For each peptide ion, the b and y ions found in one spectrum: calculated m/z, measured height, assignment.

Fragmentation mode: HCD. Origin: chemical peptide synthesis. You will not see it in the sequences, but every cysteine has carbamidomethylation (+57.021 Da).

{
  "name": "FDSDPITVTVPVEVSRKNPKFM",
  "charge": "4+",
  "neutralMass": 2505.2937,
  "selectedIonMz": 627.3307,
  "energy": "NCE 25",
  "mz": [150.058, 263.103, 350.135, 465.162, 477.931, 504.276, 510.954, 522.274, 544.636, 553.811, 562.214, 577.659, 611.341, 618.332, 667.866, 675.298, 681.387, 716.392, 719.729, 765.927, 776.346, 816.451, 865.985, 875.415, 916.509, 976.462, 1021.577],
  "abundance": [25, 141, 7, 40, 198, 5, 24, 11, 10, 15, 75, 14, 17, 30, 22, 66, 85, 999, 13, 110, 47, 304, 115, 31, 155, 30, 9],
  "ann": ["y1", "b2", "b3", "b4", "y12+++", "y8++", "y13+++", "y4", "y14+++", "y9++", "b5", "y15+++", "y16+++", "y10++", "y11++", "b6", "y18+++", "y12++", "y19+++", "y13++", "b7", "y14++", "y15++", "b8", "y16++", "b9", "y18++"]
}

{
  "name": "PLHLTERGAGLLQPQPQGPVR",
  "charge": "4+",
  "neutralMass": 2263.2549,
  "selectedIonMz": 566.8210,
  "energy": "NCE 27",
  "mz": [175.119, 211.144, 327.190, 348.203, 371.240, 382.552, 420.247, 428.262, 439.746, 461.287, 462.933, 488.272, 495.284, 516.783, 525.302, 556.320, 562.335, 573.325, 629.867, 645.370, 653.373, 685.380, 691.377, 693.896, 742.423, 781.432, 806.452, 847.478, 878.484, 975.537, 1032.558, 1145.643, 1258.727, 1386.785],
  "abundance": [12, 9, 199, 35, 15, 5, 16, 74, 185, 19, 37, 12, 7, 71, 10, 34, 8, 469, 421, 9, 999, 44, 4, 766, 19, 14, 35, 4, 142, 6, 7, 21, 31, 12],
  "ann": ["y1", "b2", "y6++", "b3", "y3", "b11+++", "b12+++", "y4", "y8++", "b4", "b13+++", "b9++", "b14+++", "b10++", "y15+++", "y5", "b5", "b11++", "b12++", "y12++", "y6", "y19+++", "b6", "b13++", "b14++", "y7", "b15++", "b7", "y8", "b9", "b10", "b11", "b12", "b13"]
}

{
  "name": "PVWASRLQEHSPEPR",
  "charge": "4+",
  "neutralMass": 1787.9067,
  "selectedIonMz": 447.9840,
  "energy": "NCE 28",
  "mz": [175.119, 197.128, 249.637, 272.172, 293.153, 361.683, 383.208, 401.214, 402.212, 431.223, 463.574, 469.576, 498.267, 506.588, 531.602, 534.285, 564.625, 585.299, 602.815, 646.331, 694.857, 703.860, 722.358, 796.900, 1067.563],
  "abundance": [28, 218, 277, 489, 113, 47, 28, 39, 184, 150, 56, 85, 575, 56, 999, 105, 374, 173, 113, 79, 43, 209, 24, 75, 54],
  "ann": ["y1", "b2", "y4++", "y2", "y5++", "y6++", "b3", "y3", "b10+++", "b11+++", "b12+++", "y12+++", "y4", "b13+++", "y13+++", "b9++", "y14+++", "y5", "b10++", "b11++", "b12++", "y12++", "y6", "y13++", "b9"]
}

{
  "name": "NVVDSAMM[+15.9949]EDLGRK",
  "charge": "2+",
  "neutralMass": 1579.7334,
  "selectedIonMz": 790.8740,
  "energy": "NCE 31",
  "mz": [147.113, 214.119, 313.187, 473.319, 577.271, 684.318, 717.389, 995.465, 1153.534, 1268.561, 1367.629],
  "abundance": [179, 999, 519, 248, 139, 660, 152, 133, 215, 745, 448],
  "ann": ["y1", "b2", "b3", "y4", "y10++", "y12++", "y6", "y8", "y10", "y11", "y12"]
}

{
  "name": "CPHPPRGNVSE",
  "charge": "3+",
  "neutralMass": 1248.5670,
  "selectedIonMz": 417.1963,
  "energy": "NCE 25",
  "mz": [148.060, 235.092, 258.091, 395.150, 428.220, 458.714, 508.248, 551.764, 855.432, 916.421],
  "abundance": [852, 396, 118, 269, 72, 572, 999, 584, 18, 48],
  "ann": ["y1", "y2", "b2", "b3", "y8++", "b8++", "b9++", "b10++", "y8", "b8"]
}

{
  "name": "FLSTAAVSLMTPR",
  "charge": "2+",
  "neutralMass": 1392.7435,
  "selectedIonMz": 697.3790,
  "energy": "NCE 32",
  "mz": [175.119, 261.160, 272.172, 348.192, 373.219, 449.239, 504.260, 591.314, 617.344, 704.376, 803.444, 874.482, 945.519, 1046.566, 1133.598],
  "abundance": [122, 488, 142, 89, 147, 23, 142, 21, 149, 761, 658, 857, 999, 338, 995],
  "ann": ["y1", "b2", "y2", "b3", "y3", "b4", "y4", "b6", "y5", "y6", "y7", "y8", "y9", "y10", "y11"]
}